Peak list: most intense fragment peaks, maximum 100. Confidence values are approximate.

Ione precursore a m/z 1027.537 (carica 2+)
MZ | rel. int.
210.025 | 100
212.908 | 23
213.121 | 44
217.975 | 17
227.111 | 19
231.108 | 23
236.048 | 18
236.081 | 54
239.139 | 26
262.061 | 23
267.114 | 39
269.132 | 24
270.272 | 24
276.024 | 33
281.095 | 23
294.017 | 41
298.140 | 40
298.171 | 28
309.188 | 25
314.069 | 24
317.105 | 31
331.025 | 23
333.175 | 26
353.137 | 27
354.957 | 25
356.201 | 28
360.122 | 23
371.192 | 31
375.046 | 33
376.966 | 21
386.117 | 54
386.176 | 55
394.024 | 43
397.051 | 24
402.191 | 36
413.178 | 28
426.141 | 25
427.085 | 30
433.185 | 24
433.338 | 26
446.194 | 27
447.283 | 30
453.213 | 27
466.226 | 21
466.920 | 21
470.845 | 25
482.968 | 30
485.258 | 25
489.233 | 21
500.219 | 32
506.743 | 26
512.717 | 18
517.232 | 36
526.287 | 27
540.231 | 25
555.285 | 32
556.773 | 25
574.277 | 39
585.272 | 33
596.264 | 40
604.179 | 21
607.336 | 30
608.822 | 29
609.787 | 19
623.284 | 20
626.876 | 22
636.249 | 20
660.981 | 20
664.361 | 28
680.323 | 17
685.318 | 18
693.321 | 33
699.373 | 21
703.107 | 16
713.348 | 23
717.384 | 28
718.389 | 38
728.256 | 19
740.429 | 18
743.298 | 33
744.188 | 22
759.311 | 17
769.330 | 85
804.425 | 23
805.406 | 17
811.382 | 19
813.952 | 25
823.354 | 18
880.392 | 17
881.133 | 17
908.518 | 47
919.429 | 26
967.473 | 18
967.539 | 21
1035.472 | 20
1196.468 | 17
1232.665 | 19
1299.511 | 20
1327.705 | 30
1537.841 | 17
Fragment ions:
333.175	y3
717.384	y7
804.425	y8
919.429	y9
1327.705	y13
664.361	y13++
1537.841	y15
317.105	b3
517.232	b5
402.191	y4-H2O
699.373	y7-H2O
596.264	b6-H2O
1232.665	b12-H2O
Putative peptide: NSDISPIPVLVDSPTVSEGK
Conf.: 90%
Calculated mass: 2053.0579 Da
Bonds covered: 7 of 19
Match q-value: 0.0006
From protein: Membrane-anchored lipid-binding protein LAM4 (LAM4, P38800)
Organism: Saccharomyces cerevisiae
Measured neutral mass: 2053.059 Da
Order not shown by the fragments: N1-D3, I4-S5, P6-I7, P8-V11, P14-S17, E18-K20

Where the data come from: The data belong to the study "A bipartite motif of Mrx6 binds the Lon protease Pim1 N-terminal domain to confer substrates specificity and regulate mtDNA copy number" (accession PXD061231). The analysed material came from Saccharomyces cerevisiae. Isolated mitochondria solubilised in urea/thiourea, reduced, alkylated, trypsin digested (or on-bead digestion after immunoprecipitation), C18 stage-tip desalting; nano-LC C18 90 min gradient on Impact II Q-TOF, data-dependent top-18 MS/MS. Conditions of this sample: material: mitochondria. Enzymatic digestion was performed using trypsin. Spectra were acquired on impact II. Multiply charged fragments may be listed at their singly charged m/z, since the data were charge-deconvoluted.